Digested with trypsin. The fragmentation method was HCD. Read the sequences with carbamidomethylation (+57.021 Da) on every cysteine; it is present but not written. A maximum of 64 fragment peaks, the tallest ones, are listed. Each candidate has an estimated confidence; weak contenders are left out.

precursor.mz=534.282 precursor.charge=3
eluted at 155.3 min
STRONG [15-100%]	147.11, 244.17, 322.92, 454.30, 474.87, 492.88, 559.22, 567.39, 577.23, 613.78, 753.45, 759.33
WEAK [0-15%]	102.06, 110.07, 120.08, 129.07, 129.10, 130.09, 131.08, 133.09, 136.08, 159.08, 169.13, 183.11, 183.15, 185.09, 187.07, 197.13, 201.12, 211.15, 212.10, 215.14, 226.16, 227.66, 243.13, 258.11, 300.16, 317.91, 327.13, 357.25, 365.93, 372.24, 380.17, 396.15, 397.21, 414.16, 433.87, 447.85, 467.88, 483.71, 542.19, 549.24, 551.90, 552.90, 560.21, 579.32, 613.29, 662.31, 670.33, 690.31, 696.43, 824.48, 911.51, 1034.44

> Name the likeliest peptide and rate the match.
NPDSYLSAGEIPLPK - almost certain

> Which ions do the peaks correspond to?
102.06 = E immonium | 129.07 = int(AG) | 129.10 = y1-H2O | 130.09 = y1-NH3 | 131.08 = int(SA-CO) | 136.08 = Y immonium | 147.11 = y1 | 159.08 = int(SA) | 183.11 = int(LS-H2O) | 183.15 = int(IP-CO) | 187.07 = int(GE) | 201.12 = int(LS) | 211.15 = int(IP) | 212.10 = b2 | 215.14 = int(EI-CO) | 226.16 = y2-H2O | 227.66 = y4²⁺ | 243.13 = int(EI) | 244.17 = y2 | 258.11 = int(AGE) | 300.16 = int(GEI) | 327.13 = b3 | 357.25 = y3 | 396.15 = b4-H2O | 397.21 = int(GEIP) | 414.16 = b4 | 454.30 = y4 | 549.24 = a5 | 559.22 = b5-H2O | 560.21 = b5-NH3 | 567.39 = y5 | 577.23 = b5 | 662.31 = a6 | 690.31 = b6 | 696.43 = y6 | 753.45 = y7 | 759.33 = b7-H2O | 824.48 = y8 | 911.51 = y9 | 1034.44 = b10

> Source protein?
Protein GPR107 (GPR107, Q5VW38), residues 250 to 264.

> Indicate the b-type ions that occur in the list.
b2, b3, b4, b5, b6 and b10.

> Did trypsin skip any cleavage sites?
Zero.

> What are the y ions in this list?
y1, y2, y3, y4, y5, y6, y7, y8 and y9.